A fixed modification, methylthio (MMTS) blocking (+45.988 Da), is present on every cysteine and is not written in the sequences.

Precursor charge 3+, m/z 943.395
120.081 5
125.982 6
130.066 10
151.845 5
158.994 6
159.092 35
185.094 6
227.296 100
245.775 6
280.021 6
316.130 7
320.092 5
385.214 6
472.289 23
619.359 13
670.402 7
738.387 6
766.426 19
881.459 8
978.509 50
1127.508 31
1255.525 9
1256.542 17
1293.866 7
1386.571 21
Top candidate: SPEPLHYDDGSGMWECPDFFPVTR (good)
Chemical formula: C126H174N30O39S3
Explained intensity: 59%
Cleavages seen: 10 of 23
Measured neutral mass: 2827.163 Da
Order not fixed by the main ion series: S1-P2, E3-G12, P21-R24
Peak assignments: 120.081 imm F, 159.092 imm W, 185.094 b2, 316.130 int WE, 472.289 y4, 619.359 y5, 766.426 y6, 881.459 y7, 978.509 y8, 1127.508 y9, 1255.525 b12, 1256.542 y10, 1386.571 b13

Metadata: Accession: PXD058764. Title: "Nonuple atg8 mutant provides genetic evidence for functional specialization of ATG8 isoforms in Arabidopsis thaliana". Biological source: Arabidopsis thaliana. Sample conditions: strain: Col-0; material: seedlings, 7-day-old; extract: streptavidin pull-down of biotinylated proteins, on-bead trypsin digest. Protease: trypsin. Measured on Orbitrap Exploris 480 (HCD).